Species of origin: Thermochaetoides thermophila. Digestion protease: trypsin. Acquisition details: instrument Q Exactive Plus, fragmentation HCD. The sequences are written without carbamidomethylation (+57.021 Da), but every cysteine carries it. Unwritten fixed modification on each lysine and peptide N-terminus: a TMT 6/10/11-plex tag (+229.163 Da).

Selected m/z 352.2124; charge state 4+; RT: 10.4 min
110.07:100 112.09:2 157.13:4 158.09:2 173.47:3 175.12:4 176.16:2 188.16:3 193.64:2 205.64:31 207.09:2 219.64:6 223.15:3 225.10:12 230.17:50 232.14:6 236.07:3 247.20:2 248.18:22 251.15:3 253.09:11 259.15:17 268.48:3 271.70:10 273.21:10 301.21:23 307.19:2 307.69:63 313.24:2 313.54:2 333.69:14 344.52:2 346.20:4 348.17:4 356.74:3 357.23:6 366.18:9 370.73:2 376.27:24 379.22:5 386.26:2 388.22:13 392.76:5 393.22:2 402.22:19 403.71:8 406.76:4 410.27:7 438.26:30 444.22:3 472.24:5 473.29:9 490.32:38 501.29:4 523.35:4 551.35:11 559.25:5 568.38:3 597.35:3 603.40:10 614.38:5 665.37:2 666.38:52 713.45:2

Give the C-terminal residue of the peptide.
Residue: lysine (K).

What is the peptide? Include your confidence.
AHLDHLNK (0.99)

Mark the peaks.
| m/z | ion |
|---|---|
| 110.07 | imm H |
| 666.38 | b4 |
| 230.17 | cleaved tag |
| 490.32 | y2 |
| 438.26 | b2 |
| 376.27 | y1 |
| 301.21 | b1 |
| 402.22 | b5²⁺ |
| 333.69 | b4²⁺ |
| 225.10 | internal-DH-CO |
| 551.35 | b3 |
| 253.09 | internal-DH |
| 273.21 | a1 |
| 603.40 | y3 |
| 473.29 | y2-NH3 |
| 366.18 | internal-HLD |
| 410.27 | a2 |
| 219.64 | b2²⁺ |
| 523.35 | a3 |
| 223.15 | internal-HL-CO |
| 268.48 | b5³⁺ |
| 251.15 | internal-HL |
| 370.73 | y4²⁺ |
| 393.22 | b5-H2O²⁺ |

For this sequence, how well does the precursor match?
We calculate m/z 352.2134, so the error is -2.7 ppm.